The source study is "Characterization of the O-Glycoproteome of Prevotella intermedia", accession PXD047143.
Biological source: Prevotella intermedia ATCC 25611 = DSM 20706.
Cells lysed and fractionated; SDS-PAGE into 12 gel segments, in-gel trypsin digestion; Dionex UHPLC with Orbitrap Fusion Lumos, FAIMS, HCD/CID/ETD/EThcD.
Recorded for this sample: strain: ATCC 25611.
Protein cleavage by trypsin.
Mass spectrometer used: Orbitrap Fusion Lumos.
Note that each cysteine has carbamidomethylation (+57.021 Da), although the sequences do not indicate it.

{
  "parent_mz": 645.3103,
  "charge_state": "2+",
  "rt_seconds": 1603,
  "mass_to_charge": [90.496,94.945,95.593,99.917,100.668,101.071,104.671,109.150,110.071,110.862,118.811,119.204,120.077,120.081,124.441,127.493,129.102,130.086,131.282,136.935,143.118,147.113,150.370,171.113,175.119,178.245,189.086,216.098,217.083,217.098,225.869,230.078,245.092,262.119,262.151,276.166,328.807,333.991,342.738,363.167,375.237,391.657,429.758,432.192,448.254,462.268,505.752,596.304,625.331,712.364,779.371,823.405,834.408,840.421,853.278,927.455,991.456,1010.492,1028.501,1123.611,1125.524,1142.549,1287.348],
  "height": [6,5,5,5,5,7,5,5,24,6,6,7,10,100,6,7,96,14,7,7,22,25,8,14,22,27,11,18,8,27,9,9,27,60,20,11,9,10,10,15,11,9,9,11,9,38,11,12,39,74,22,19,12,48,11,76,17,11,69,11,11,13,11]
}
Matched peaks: 101.07 Q immonium | 120.08 F immonium | 175.12 y1 | 189.09 int. TS | 216.10 int. NT | 245.09 b2-NH3 | 262.12 b2 | 262.15 y2 | 363.17 b3 | 375.24 y3 | 432.19 b4-H2O | 462.27 y4 | 505.75 y9-H2O++ | 625.33 y5 | 712.36 y6 | 840.42 y7 | 927.46 y8 | 1010.49 y9-H2O | 1028.50 y9 | 1125.52 y10-NH3 | 1142.55 y10
Possible peptides:
- FNTSQSYSISR (confidence 99%)
Chemical formula: C55H84N16O20; Monoisotopic mass: 1288.6048 Da; Matched intensity: 55%; Bond coverage: 10 of 10; Order not shown by the fragments: none